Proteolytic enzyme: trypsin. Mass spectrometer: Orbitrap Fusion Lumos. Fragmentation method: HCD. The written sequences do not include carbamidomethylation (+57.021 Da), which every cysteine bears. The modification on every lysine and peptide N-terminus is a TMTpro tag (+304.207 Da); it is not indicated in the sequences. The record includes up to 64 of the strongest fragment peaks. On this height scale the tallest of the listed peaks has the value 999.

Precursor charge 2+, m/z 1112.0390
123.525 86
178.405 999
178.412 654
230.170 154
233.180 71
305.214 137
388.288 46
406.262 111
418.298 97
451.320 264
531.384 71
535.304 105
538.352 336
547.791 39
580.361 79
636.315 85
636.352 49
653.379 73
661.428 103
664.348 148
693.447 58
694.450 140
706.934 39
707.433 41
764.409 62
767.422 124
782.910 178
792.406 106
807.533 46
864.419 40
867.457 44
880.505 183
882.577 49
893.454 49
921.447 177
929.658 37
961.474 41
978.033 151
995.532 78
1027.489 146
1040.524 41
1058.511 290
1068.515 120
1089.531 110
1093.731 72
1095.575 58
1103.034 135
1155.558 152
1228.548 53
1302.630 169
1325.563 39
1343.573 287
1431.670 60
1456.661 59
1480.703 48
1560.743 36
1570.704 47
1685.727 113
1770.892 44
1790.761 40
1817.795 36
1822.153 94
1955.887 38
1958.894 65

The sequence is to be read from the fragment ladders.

The precursor has m/z 1112.0390 and charge 2+, which gives a neutral mass of 2222.063 Da.

y ladder, starting at 19.018 for water plus a proton, read from the C-terminus:
y1 451.320: +432.302 = K(+304.21)
y2 538.352: +87.032 = S
y3 653.379: +115.027 = D
y4 767.422: +114.043 = N
y5 880.505: +113.083 = L/I
y6 995.532: +115.027 = D
y7 1155.558: +160.026 = C(+57.02)
y8 1302.630: +147.072 = F
y9 1431.670: +129.040 = E
Last y ion to whole peptide (MH+): 791.40 = a gap, left open

b ladder, read from the N-terminal end, beginning with a proton (1.007):
b1 406.262: +405.255 = T with the terminal +304.21
b2 535.304: +129.042 = E
b3 664.348: +129.044 = E
b4 792.406: +128.058 = Q
b5 921.447: +129.041 = E
b6 1068.515: +147.068 = F
b7 1228.548: +160.033 = C(+57.02)
b8 1343.573: +115.025 = D
b9 1456.661: +113.088 = L/I
b10 1570.704: +114.043 = N
b11 1685.727: +115.023 = D
Step from the final b ion to the whole peptide (MH+ - H2O): 519.33 = maybe K(+304.21) + S; order not shown

The peptide in the match is TEEQEFCDLNDSK, at 2222.066 Da by calculation. Note that the steps do not separate L from I.

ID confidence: 0.99
Peak annotations: 305.214 is cleaved tag, 406.262 is b1, 451.320 is y1, 535.304 is b2, 538.352 is y2, 636.352 is a3, 653.379 is y3, 664.348 is b3, 764.409 is a4, 767.422 is y4, 792.406 is b4, 880.505 is y5, 893.454 is a5, 921.447 is b5, 995.532 is y6, 1040.524 is a6, 1068.515 is b6, 1103.034 is prec-H2O++, 1155.558 is y7, 1228.548 is b7, 1302.630 is y8, 1325.563 is b8-H2O, 1343.573 is b8, 1431.670 is y9, 1456.661 is b9, 1570.704 is b10, 1685.727 is b11